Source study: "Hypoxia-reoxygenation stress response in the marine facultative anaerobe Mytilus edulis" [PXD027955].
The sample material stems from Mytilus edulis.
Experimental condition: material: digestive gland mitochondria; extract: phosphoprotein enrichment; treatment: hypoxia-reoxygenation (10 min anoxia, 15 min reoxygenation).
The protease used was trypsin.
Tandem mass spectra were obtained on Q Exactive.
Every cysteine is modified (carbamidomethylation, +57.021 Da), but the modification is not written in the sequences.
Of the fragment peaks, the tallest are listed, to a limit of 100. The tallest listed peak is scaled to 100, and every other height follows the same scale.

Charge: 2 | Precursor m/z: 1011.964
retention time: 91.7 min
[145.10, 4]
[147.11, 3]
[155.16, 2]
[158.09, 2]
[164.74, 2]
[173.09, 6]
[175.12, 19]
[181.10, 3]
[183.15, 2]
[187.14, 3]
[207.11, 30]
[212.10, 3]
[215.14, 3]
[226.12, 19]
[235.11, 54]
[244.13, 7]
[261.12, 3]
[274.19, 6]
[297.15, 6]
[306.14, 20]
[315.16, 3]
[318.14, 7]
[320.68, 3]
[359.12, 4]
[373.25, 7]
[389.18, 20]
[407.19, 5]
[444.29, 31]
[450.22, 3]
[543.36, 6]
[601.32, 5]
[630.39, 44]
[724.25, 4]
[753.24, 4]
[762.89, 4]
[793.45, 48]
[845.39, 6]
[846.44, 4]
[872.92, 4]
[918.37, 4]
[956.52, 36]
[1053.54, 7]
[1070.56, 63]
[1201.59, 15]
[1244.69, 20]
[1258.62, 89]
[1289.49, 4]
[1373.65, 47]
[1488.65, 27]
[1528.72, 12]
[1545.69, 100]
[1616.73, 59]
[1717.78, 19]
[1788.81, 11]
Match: YAATAGDDGMNYYSVAVVR, secure, 99%
Theoretical neutral mass: 2021.9153 Da
Backbone bonds with an ion: 16 of 18
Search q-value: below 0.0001
From protein: MFI2 (MEDL_31881, A0A8S3SAT8)
Taxon: Mytilus edulis
Observed mass: 2021.913 Da
Explained peaks: 145.10: int. AT-28, 158.09: y1-17, 173.09: int. AT, 175.12: y1, 207.11: a2, 226.12: int. AAT-18, 235.11: b2, 244.13: int. AAT, 274.19: y2, 306.14: b3, 359.12: int. AGDD, 373.25: y3, 389.18: b4-18, 407.19: b4, 444.29: y4, 543.36: y5, 630.39: y6, 793.45: y7, 956.52: y8, 1053.54: y9-17, 1070.56: y9, 1201.59: y10, 1258.62: y11, 1373.65: y12, 1545.69: y14, 1616.73: y15, 1717.78: y16, 1788.81: y17